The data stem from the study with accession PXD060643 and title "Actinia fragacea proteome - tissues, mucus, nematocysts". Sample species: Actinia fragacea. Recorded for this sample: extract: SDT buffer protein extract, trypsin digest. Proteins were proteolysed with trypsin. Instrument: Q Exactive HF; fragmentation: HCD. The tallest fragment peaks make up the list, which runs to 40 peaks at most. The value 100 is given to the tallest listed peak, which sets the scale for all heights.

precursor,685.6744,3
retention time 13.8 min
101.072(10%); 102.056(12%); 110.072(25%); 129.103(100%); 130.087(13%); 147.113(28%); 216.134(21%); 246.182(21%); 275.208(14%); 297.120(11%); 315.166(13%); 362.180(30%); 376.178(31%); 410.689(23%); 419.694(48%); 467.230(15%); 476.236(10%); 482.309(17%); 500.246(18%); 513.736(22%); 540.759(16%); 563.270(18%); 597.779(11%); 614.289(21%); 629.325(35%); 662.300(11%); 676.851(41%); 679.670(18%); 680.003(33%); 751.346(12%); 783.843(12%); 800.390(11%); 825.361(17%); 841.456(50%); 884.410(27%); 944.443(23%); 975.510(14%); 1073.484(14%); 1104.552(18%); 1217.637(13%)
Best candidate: LRDDNHSLENENETLKK (near certain, 99%)
Calculated mass: 2054.0029 Da
Precursor mass error: -0.7 ppm
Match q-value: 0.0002
From protein: Major antigen-like (LOC116302482, A0A6P8ILJ0)
Precursor neutral mass: 2054.001 Da
Explained peaks: 102.06 imm. E, 110.07 imm. H, 129.10 y1-H2O, 130.09 y1-NH3, 147.11 y1, 275.21 y2, 376.18 b6^2+, 410.69 b7-H2O^2+, 419.69 b7^2+, 467.23 b8-H2O^2+, 476.24 b8^2+, 500.25 b4, 540.76 b9^2+, 597.78 b10^2+, 614.29 b5, 662.30 b11^2+, 679.67 precursor-H2O^3+, 680.00 precursor-NH3^3+, 751.35 b6, 783.84 b13^2+, 825.36 b14-H2O^2+, 884.41 y15-H2O^2+, 975.51 y8, 1104.55 y9, 1217.64 y10